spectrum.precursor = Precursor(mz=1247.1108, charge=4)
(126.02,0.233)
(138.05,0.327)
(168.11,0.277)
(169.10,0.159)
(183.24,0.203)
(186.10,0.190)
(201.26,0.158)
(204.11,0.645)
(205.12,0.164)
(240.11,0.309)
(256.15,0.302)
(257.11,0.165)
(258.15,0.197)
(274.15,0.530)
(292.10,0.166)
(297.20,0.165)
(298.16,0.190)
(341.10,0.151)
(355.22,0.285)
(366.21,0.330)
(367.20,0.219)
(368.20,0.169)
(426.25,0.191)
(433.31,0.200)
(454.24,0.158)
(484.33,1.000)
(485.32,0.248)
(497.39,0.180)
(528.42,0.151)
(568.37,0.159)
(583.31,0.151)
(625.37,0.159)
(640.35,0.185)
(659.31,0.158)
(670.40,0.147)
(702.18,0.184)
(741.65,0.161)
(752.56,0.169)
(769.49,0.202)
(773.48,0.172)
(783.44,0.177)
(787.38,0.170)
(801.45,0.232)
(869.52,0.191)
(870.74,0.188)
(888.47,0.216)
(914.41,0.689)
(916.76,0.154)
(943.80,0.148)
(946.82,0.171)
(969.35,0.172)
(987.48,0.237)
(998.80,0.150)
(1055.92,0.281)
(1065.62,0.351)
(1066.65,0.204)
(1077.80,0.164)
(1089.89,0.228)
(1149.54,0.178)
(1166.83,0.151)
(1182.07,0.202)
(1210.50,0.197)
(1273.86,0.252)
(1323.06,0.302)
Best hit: unidentified
Observed mass: 4984.414 Da

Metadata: The sample derives from Homo sapiens. Sample conditions: material: formalin-fixed paraffin-embedded brain tissue; clinical group: glioblastoma multiforme. Spectra were acquired on Orbitrap Fusion Lumos. MS2 resolution: low (0.5 m/z tolerance).